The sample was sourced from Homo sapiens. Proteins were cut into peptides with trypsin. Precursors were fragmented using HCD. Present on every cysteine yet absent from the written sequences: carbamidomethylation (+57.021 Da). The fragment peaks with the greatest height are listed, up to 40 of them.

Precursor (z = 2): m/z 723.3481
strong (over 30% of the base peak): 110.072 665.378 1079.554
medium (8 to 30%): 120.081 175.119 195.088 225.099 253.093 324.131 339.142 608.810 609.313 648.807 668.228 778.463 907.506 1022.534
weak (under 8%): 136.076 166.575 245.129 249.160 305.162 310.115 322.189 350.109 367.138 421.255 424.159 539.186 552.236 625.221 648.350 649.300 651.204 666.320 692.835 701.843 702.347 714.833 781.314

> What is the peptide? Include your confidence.
#1 [+43.0058]-ADHGDELPFVFR [very strong]

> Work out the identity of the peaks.
110.072 immonium H
120.081 immonium F
175.119 y1
195.088 internal HG
225.099 internal DH-CO
245.129 internal PF
253.093 internal DH
305.162 y2-NH3
310.115 internal DHG
322.189 y2
339.142 a3
367.138 b3
421.255 y3
424.159 b4
539.186 b5
608.810 y10²⁺
609.313 y10²⁺ isotope
648.350 y5-NH3
665.378 y5
666.320 y11²⁺
668.228 b6
714.833 parent-NH3²⁺
778.463 y6
781.314 b7
907.506 y7
1022.534 y8
1079.554 y9

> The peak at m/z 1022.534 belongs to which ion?
m/z 1022.534 is due to y8, that is, the last 8 residues (DELPFVFR), charge 1+.

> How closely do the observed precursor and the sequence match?
Referenced to the computed m/z of 723.3440, the error is +5.6 ppm.

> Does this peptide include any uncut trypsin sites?
No missed sites.

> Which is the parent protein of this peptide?
Cocaine esterase (CES2, O00748), residues 455 to 466.